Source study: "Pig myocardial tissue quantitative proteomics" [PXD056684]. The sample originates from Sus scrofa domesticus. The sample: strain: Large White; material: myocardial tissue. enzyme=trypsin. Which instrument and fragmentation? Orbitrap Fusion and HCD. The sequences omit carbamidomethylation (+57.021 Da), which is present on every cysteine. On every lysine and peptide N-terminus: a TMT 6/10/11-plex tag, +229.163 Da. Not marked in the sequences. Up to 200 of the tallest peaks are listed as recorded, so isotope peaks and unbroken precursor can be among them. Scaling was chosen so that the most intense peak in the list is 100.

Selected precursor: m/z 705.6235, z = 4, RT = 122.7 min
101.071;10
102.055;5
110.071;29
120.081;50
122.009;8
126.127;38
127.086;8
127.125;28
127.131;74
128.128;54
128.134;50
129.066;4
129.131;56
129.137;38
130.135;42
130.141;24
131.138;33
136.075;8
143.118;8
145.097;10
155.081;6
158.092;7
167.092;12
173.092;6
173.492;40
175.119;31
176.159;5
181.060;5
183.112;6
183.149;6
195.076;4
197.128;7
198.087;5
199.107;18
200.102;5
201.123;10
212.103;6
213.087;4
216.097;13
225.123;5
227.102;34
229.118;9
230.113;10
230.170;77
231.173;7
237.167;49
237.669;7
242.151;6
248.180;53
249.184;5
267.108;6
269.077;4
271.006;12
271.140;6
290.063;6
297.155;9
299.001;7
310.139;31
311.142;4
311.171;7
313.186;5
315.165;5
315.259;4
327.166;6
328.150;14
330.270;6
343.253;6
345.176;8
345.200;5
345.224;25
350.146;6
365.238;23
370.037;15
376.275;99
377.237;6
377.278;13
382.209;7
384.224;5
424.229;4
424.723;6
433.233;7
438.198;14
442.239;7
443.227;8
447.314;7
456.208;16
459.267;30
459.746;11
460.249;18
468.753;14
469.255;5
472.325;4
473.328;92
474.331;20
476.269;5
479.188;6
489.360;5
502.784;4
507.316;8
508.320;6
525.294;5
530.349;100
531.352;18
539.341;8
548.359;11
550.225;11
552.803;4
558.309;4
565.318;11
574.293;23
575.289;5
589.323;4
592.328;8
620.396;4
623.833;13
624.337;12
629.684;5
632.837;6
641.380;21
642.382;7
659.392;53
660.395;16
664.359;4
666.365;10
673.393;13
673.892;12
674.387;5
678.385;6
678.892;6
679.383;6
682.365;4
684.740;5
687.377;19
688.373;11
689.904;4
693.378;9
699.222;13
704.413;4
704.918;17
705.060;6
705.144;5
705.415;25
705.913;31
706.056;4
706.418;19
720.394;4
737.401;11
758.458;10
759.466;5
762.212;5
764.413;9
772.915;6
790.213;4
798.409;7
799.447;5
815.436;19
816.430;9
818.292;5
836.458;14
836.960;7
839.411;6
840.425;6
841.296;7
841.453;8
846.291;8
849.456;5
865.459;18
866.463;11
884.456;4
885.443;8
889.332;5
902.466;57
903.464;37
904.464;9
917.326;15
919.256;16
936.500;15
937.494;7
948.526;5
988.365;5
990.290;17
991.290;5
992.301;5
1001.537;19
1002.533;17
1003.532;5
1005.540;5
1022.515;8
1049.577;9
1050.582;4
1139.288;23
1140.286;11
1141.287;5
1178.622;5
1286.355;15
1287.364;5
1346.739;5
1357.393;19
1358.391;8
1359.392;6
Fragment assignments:
175.119,y1 +R
345.224,y3 +GL
459.267,y4 +N
574.293,y5 +D
687.377,y6 +L
815.436,y7 +Q
902.466,y8 +S
1001.537,y9 +V
666.365,b4
737.401,b5 +A
865.459,b6 +Q
936.500,b7 +A
1049.577,b8 +L
158.092,y1-NH3
442.239,y4-NH3
798.409,y7-NH3
884.456,y8-H2O
885.443,y8-NH3
443.227,y8-NH3^2
101.071,immonium Q
102.055,immonium E
136.075,immonium Y
230.170,cleaved tag
126.127,reporter ion
127.125,reporter ion
127.131,reporter ion
128.128,reporter ion
128.134,reporter ion
129.131,reporter ion
129.137,reporter ion
130.135,reporter ion
130.141,reporter ion
131.138,reporter ion
231.173,cleaved tag 13C
866.463,b6 13C
903.464,y8 13C
904.464,y8 13C2
1002.533,y9 13C
1003.532,y9 13C2
1050.582,b8 13C
Best candidate: TATYAQALQSVPETQVSQLDNGLR [0.99]
Mods: only the fixed ones | Elemental formula: C118[13C]4H200N33[15N]O42 | Bond coverage: 13 of 23 | From protein: Cytochrome b-c1 complex subunit 1, mitochondrial (UQCRC1, A0A4X1T0P2) | Protein positions: 36-59 | Species: Sus scrofa | Observed mass: 2818.465 Da | Termini: one end was not made by the enzyme | Stretches of unproven order: T1-Y4, Q9-Q15, G22-L23